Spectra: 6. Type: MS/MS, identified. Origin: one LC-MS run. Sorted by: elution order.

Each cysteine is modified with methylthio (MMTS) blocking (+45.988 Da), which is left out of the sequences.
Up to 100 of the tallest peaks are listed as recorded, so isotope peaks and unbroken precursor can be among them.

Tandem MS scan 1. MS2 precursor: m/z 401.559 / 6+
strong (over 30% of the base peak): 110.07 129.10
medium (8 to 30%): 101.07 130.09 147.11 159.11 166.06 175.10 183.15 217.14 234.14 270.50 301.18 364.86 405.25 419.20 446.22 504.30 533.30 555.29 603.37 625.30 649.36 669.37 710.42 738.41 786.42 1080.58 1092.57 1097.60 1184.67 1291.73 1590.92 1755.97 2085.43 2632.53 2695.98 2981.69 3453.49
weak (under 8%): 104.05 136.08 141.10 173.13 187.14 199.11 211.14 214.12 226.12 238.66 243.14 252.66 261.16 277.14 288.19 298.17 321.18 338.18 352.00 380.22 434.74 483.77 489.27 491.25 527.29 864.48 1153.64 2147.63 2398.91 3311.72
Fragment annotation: 147.11 (y1+); 234.14 (y2+); 649.36 (y6+); 786.42 (y7+); 603.37 (b5+); 483.77 (b8++); 1080.58 (b9+); 1755.97 (b15+); 129.10 (y1-H2O+); 130.09 (y1-NH3+); 446.22 (y4-NH3+); 298.17 (int(PLS)); 338.18 (int(SLH)); 504.30 (int(HRPL)); 101.07 (Imm-Q); 110.07 (Imm-H)
Shortlist:
- VHRPLPHENKPLSLHSVQTSK (good, 90%)
PTMs: none; Matched intensity: 44%; Bond coverage: 7 of 20; Source protein: Cystatin-B (EOD39_17489, A0A444V3A7)

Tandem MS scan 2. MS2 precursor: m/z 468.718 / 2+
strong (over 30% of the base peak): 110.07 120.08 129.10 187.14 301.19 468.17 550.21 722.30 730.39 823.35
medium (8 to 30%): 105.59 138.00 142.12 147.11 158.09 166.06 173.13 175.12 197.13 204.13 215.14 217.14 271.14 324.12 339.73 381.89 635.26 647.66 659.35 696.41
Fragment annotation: 147.11 (y1+); 204.13 (y2+); 301.19 (y3+); 635.26 (y6+); 722.30 (y7+); 823.35 (y8+); 215.14 (b2+); 129.10 (y1-H2O+); 197.13 (b2-H2O+); 187.14 (a2+)
Shortlist:
- ITSCANPGK (firm, 99%)
PTMs: only the fixed ones; Matched intensity: 37%; Bond coverage: 6 of 8

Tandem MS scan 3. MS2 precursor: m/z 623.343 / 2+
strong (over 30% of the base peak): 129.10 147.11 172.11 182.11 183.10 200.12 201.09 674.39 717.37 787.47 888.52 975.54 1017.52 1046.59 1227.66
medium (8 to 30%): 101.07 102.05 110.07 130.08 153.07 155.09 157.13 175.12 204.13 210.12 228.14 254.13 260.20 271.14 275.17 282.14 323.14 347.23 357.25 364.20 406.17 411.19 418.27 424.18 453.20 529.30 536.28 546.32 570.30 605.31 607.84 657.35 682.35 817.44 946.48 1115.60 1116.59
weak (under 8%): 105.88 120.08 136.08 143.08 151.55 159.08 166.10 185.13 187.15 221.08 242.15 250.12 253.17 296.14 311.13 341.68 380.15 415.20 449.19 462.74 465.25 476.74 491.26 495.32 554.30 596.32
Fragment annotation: 147.11 (y1+); 260.20 (y2+); 347.23 (y3+); 418.27 (y4+); 546.32 (y5+); 674.39 (y6+); 787.47 (y7+); 888.52 (y8+); 975.54 (y9+); 1046.59 (y10+); 271.14 (b3+); 529.30 (y5-NH3+); 657.35 (y6-NH3+); 554.30 (b6-H2O+); 101.07 (a1+); 172.11 (a2+)
Shortlist:
- QAASTLQQASLK (firm, 99%)
PTMs: none; Matched intensity: 30%; Bond coverage: 10 of 11; Source protein: Stress-70 protein, mitochondrial (HSPA9, A0AAD8CYP3)

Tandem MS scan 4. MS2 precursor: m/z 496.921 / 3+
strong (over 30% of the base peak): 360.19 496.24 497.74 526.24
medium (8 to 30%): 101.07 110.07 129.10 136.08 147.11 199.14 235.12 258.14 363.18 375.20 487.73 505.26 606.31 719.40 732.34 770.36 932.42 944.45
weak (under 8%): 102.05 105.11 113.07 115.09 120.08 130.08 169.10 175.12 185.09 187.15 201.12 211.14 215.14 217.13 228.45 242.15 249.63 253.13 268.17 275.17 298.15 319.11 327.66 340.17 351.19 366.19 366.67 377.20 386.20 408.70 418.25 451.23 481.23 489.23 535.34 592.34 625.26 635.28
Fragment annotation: 147.11 (y1+); 275.17 (y2+); 505.26 (y4+); 253.13 (y4++); 606.31 (y5+); 719.40 (y6+); 235.12 (b2+); 363.18 (b3+); 526.24 (b4+); 770.36 (b6+); 129.10 (y1-H2O+); 386.20 (y3-H2O+); 351.19 (y6-H2O++); 187.15 (int(LT-CO)); 215.14 (int(LT)); 101.07 (Imm-Q); 110.07 (Imm-H); 120.08 (Imm-F); 136.08 (Imm-Y)
Shortlist:
- PHQYPFLTTEQK (firm, 99%)
PTMs: none; Matched intensity: 38%; Bond coverage: 8 of 11

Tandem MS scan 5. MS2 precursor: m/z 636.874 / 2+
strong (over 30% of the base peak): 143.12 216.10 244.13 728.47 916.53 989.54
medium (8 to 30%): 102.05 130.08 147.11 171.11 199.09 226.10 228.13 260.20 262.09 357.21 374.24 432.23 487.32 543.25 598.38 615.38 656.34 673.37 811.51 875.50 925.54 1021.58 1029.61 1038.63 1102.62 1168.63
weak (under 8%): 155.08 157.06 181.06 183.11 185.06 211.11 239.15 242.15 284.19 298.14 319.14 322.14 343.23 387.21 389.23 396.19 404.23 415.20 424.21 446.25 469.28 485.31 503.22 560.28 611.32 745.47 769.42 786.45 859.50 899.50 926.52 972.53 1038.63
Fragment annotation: 147.11 (y1+); 260.20 (y2+); 374.24 (y3+); 487.32 (y4+); 615.38 (y5+); 728.47 (y6+); 875.50 (y7+); 989.54 (y8+); 1102.62 (y9+); 284.19 (b3+); 899.50 (b8+); 357.21 (y3-NH3+); 925.54 (y8-CH4SO+); 972.53 (y8-NH3+); 1038.63 (y9-CH4SO+); 143.12 (a2+); 469.28 (int(LQIN)); 503.22 (int(NM[Oxidation]LQ))
Shortlist:
- GILNM[Oxidation]LQINIK (good, 90%)
PTMs: oxidation on M5; Matched intensity: 37%; Bond coverage: 9 of 10

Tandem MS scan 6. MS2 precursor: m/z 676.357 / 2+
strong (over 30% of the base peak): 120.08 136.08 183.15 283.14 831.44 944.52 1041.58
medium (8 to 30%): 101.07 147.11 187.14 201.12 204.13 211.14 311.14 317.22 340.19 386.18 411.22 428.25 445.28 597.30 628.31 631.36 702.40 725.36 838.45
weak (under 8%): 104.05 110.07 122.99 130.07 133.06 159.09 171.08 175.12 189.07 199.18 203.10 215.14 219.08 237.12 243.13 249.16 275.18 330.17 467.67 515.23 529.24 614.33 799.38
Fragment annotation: 204.13 (y2+); 317.22 (y3+); 445.28 (y4+); 631.36 (y5+); 702.40 (y6+); 831.44 (y7+); 944.52 (y8+); 1041.58 (y9+); 311.14 (b2+); 428.25 (y4-NH3+); 614.33 (y5-NH3+); 283.14 (a2+); 183.15 (int(PL-CO)); 211.14 (int(PL)); 215.14 (int(LE-CO)); 243.13 (int(LE)); 340.19 (int(PLE)); 386.18 (int(AWQ)); 411.22 (int(PLEA)); 597.30 (int(PLEAW)); 725.36 (int(PLEAWQ)); 101.07 (Imm-Q); 120.08 (Imm-F); 136.08 (Imm-Y); 159.09 (Imm-W)
Shortlist:
- FYPLEAWQIGK (firm, 99%)
PTMs: none; Matched intensity: 84%; Bond coverage: 8 of 10; Source protein: D-dopachrome decarboxylase (ddt-a, A0AAD8CT70)

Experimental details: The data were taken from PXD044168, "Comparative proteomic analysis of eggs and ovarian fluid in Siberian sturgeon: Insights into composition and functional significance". The sample under study is from Acipenser baerii. Comparative proteomic study of eggs and ovarian fluid collected from the same five hormonally stimulated Siberian sturgeon females in the spawning season. The aim was to characterise the protein composition of both materials and identify differentially abundant proteins and their functions. Digest: trypsin. Which instrument? Orbitrap Exploris 480.